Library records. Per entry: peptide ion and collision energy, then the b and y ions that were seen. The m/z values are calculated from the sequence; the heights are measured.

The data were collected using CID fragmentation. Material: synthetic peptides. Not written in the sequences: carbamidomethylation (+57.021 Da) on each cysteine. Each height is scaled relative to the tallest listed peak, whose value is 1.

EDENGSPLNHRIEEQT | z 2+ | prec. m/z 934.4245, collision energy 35
<peaks>
  374.119, 0.01 = b3
  377.167, 0.02 = y3
  488.162, 0.02 = b4
  506.209, 0.01 = y4
  545.184, 0.01 = b5
  547.231, 0.01 = b10^2
  570.294, 0.01 = y9^2
  618.820, 0.13 = y10^2
  619.293, 0.13 = y5
  625.281, 0.02 = b11^2
  632.216, 0.03 = b6
  662.336, 0.05 = y11^2
  681.823, 0.08 = b12^2
  690.847, 0.07 = y12^2
  729.269, 0.02 = b7
  746.345, 0.22 = b13^2
  747.868, 0.27 = y13^2
  775.394, 0.26 = y6
  810.866, 0.41 = b14^2
  812.390, 0.79 = y14^2
  842.353, 0.02 = b8
  869.903, 0.12 = y15^2
  874.895, 1.00 = b15^2
  912.453, 0.32 = y7
  956.396, 0.02 = b9
  1026.496, 0.25 = y8
  1093.454, 0.10 = b10
  1139.580, 0.03 = y9
  1236.633, 0.71 = y10
  1249.556, 0.10 = b11
  1323.665, 0.06 = y11
  1362.640, 0.08 = b12
  1380.687, 0.07 = y12
  1491.682, 0.05 = b13
  1494.729, 0.01 = y13
  1620.725, 0.04 = b14
  1623.772, 0.01 = y14
</peaks>

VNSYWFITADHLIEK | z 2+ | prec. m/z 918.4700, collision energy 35
<peaks>
  276.155, 0.03 = y2
  301.151, 0.03 = b3
  389.239, 0.08 = y3
  413.227, 0.01 = y7^2
  464.214, 0.03 = b4
  502.324, 0.10 = y4
  520.293, 0.02 = y9^2
  593.827, 0.02 = y10^2
  639.382, 0.34 = y5
  650.293, 0.14 = b5
  686.867, 0.10 = y11^2
  724.354, 0.02 = b12^2
  754.409, 0.32 = y6
  768.398, 0.25 = y12^2
  797.362, 0.17 = b6
  811.914, 0.51 = y13^2
  825.446, 0.43 = y7
  845.417, 0.03 = b14^2
  868.936, 0.18 = y14^2
  910.446, 0.13 = b7
  926.494, 0.56 = y8
  1011.493, 0.04 = b8
  1039.578, 0.82 = y9
  1082.531, 0.04 = b9
  1186.647, 1.00 = y10
  1197.557, 0.04 = b10
  1334.616, 0.07 = b11
  1372.726, 0.52 = y11
  1447.700, 0.14 = b12
  1535.789, 0.05 = y12
  1560.785, 0.25 = b13
  1622.821, 0.05 = y13
  1689.827, 0.11 = b14
  1736.864, 0.01 = y14
</peaks>

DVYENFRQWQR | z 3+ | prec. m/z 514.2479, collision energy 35
<peaks>
  152.092, 0.01 = y2^2
  175.119, 0.01 = y1
  215.103, 0.06 = b2
  245.132, 0.01 = y3^2
  303.178, 0.01 = y2
  309.161, 0.01 = y4^2
  378.166, 0.01 = b3
  387.212, 0.01 = y5^2
  460.746, 0.01 = y6^2
  462.714, 0.01 = b7^2
  489.257, 0.01 = y3
  517.768, 0.01 = y7^2
  526.743, 0.01 = b8^2
  582.289, 0.07 = y8^2
  617.315, 0.01 = y4
  619.783, 0.01 = b9^2
  621.251, 0.01 = b5
  663.821, 1.00 = y9^2
  683.812, 0.01 = b10^2
  713.355, 0.01 = y10^2
  768.320, 0.01 = b6
  773.417, 0.01 = y5
  924.421, 0.01 = b7
</peaks>

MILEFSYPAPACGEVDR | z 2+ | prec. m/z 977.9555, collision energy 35
<peaks>
  290.146, 0.01 = y2
  358.216, 0.01 = b3
  389.214, 0.01 = y3
  487.258, 0.02 = b4
  487.722, 0.02 = y9^2
  518.257, 0.01 = y4
  536.248, 0.01 = y10^2
  575.278, 0.02 = y5
  634.327, 0.03 = b5
  661.296, 0.05 = y12^2
  721.359, 0.08 = b6
  734.830, 0.05 = y13^2
  735.309, 0.05 = y6
  799.351, 0.02 = y14^2
  806.346, 0.01 = y7
  884.422, 0.25 = b7
  903.399, 0.22 = y8
  1052.512, 0.09 = b9
  1071.489, 1.00 = y10
  1220.602, 0.02 = b11
  1234.552, 0.26 = y11
  1321.584, 0.17 = y12
  1380.633, 0.02 = b12
  1437.654, 0.01 = b13
  1468.653, 0.09 = y13
  1566.697, 0.01 = b14
  1597.695, 0.02 = y14
  1665.765, 0.01 = b15
  1710.779, 0.01 = y15
  1780.792, 0.01 = b16
</peaks>

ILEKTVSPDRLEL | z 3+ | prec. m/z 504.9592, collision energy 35
<peaks>
  227.175, 0.15 = b2
  261.145, 0.01 = y2
  293.184, 0.01 = b5^2
  323.182, 0.01 = y5^2
  342.718, 0.01 = b6^2
  356.218, 0.02 = b3
  371.708, 0.53 = y6^2
  374.229, 0.02 = y3
  386.234, 0.09 = b7^2
  415.224, 0.15 = y7^2
  464.759, 0.01 = y8^2
  484.313, 0.05 = b4
  515.282, 0.01 = y9^2
  530.330, 0.02 = y4
  570.325, 0.02 = b10^2
  579.330, 0.07 = y10^2
  585.361, 0.01 = b5
  626.867, 0.04 = b11^2
  643.851, 1.00 = y11^2
  684.429, 0.06 = b6
  691.388, 0.33 = b12^2
  700.393, 0.60 = y12^2
  742.409, 0.27 = y6
  771.461, 0.15 = b7
  829.441, 0.04 = y7
  868.514, 0.01 = b8
  928.510, 0.01 = y8
  983.541, 0.01 = b9
  1029.557, 0.01 = y9
  1157.652, 0.01 = y10
</peaks>

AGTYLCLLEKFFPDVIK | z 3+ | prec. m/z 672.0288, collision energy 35
<peaks>
  230.114, 0.02 = b3
  260.197, 0.02 = y2
  286.176, 0.03 = y5^2
  359.265, 0.08 = y3
  359.710, 0.08 = y6^2
  393.177, 0.02 = b4
  433.245, 0.03 = y7^2
  474.292, 0.01 = y4
  506.261, 0.07 = b5
  561.813, 0.12 = y9^2
  571.345, 1.00 = y5
  575.302, 0.38 = b10^2
  618.355, 0.10 = y10^2
  648.836, 0.20 = b11^2
  666.292, 0.01 = b6
  718.413, 0.57 = y6
  754.913, 0.77 = y12^2
  779.376, 0.02 = b7
  865.482, 0.23 = y7
  877.945, 0.03 = b15^2
  993.577, 0.01 = y8
  1021.502, 0.12 = b9
  1122.619, 0.01 = y9
  1149.597, 0.05 = b10
  1235.703, 0.01 = y10
  1296.666, 0.05 = b11
  1443.734, 0.01 = b12
  1508.818, 0.01 = y12
  1540.787, 0.01 = b13
</peaks>